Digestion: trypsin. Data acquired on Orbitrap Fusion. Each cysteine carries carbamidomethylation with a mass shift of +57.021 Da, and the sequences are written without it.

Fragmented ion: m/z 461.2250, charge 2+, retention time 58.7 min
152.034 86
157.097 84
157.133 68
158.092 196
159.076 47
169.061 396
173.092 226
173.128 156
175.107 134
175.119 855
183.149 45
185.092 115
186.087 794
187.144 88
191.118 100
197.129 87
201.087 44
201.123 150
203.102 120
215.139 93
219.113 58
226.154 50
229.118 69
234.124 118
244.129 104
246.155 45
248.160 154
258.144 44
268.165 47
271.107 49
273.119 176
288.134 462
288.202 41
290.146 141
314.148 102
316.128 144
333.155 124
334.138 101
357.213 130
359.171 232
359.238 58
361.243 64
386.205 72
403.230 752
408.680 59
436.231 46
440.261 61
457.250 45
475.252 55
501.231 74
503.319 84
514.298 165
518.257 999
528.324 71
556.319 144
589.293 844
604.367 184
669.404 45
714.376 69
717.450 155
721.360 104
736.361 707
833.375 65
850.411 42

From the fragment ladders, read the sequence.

The precursor, m/z 461.2250 with charge state 2+, has neutral mass 920.435 Da.

From the C-terminus, the y series, with water plus one proton (19.018) as its origin:
y1 175.119: +156.101 = R
y2 290.146: +115.027 = D
y3 403.230: +113.084 = L/I
y4 518.257: +115.027 = D
y5 589.293: +71.036 = A
y6 736.361: +147.068 = F
y7 850.411: +114.050 = N
MH+ exceeds the last y ion by 71.03, corresponding to A

b ladder (N-terminus first), start = proton (1.007):
b2 186.087: +185.080 = a gap that could be A + N, or G + Q
b3 333.155: +147.068 = F

The matched sequence, ANFADIDR, has a theoretical mass of 920.435 Da. The masses do not tell L from I, so that choice is not read from the ladders.

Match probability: 0.99
Interpreted peaks: 158.092 = a2+; 169.061 = b2-NH3+; 175.119 = y1+; 186.087 = b2+; 191.118 = internal FA-CO; 201.123 = internal DI-CO; 219.113 = internal FA; 229.118 = internal DI; 273.119 = y2-NH3+; 290.146 = y2+; 316.128 = b3-NH3+; 333.155 = b3+; 334.138 = internal FAD; 386.205 = y3-NH3+; 403.230 = y3+; 501.231 = y4-NH3+; 518.257 = y4+; 589.293 = y5+; 736.361 = y6+; 833.375 = y7-NH3+; 850.411 = y7+